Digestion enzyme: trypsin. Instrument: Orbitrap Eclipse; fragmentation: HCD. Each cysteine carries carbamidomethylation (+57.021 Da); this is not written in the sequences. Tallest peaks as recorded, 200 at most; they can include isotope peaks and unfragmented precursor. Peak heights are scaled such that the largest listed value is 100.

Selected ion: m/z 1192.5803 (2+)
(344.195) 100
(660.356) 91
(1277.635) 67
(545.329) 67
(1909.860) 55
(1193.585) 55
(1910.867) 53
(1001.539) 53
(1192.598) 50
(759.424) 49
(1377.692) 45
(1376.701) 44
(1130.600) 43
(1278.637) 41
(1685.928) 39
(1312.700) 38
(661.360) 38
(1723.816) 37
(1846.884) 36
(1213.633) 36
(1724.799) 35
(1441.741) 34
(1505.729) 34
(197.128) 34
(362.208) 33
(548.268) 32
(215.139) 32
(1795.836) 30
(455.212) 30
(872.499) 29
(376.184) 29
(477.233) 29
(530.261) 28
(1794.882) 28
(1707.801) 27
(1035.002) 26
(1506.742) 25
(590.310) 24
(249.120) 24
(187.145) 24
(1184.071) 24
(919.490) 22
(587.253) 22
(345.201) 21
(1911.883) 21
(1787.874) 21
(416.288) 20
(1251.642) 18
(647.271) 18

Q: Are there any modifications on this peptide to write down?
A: Affirmative: dioxidation on W7 and oxidation on M10.

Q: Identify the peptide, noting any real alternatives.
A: ITFLDAW(diox)EVM(ox)EELVDEGLVK, high, 90%

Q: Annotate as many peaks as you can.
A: a2 187.145; b2-H2O 197.128; b2 215.139; b3-H2O 344.195; b3-H2O isotope 345.201; b3 362.208; int(FLD) 376.184; y4 416.288; int(TFLD) 477.233; y5 545.329; b5 590.310; y6 660.356; y6 isotope 661.360; y7 759.424; y8 872.499; y9 1001.539; y10 1130.600; prec-NH3²⁺ 1184.071; y11-CH4SO 1213.633; y11 1277.635; y11 isotope 1278.637; y12-CH4SO 1312.700; y12 1376.701; y13-CH4SO 1441.741; y13 1505.729; y13 isotope 1506.742; y14 1723.816; y15 1794.882; y16 1909.860; y16 isotope 1910.867; y16 2nd isotope 1911.883

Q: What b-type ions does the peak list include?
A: b2, b3 and b5.

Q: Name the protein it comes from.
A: Aldose reductase-related protein 2 (AKR1B8, O08782), residues 136 to 155.

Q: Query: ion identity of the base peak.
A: The ion at m/z 344.195 is b3-H2O, corresponding to the first 3 residues (ITF), charge 1+ after loss of water.